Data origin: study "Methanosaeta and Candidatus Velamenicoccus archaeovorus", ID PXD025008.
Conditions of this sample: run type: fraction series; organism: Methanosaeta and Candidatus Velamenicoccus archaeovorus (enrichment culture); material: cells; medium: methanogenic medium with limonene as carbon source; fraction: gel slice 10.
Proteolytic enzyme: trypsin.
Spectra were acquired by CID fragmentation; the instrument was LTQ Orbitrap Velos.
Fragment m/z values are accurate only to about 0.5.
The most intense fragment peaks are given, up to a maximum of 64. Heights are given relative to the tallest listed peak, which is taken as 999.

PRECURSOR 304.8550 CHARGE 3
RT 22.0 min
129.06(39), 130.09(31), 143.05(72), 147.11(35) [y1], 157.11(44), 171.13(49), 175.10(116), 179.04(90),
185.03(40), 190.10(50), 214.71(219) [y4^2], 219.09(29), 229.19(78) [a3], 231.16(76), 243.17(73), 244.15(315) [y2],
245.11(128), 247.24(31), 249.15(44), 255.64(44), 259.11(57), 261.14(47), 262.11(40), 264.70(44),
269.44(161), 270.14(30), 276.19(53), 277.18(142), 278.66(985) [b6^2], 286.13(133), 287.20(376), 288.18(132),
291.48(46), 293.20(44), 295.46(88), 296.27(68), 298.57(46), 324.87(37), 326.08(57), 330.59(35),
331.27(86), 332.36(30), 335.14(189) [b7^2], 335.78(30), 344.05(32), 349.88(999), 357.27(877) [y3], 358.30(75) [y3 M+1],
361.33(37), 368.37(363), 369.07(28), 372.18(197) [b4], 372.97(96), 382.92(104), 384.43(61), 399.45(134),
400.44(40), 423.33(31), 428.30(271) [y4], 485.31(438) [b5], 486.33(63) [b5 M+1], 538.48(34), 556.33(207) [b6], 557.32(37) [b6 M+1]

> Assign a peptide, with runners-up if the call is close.
* KGADLALPK | high

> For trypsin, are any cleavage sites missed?
1 missed: after K1.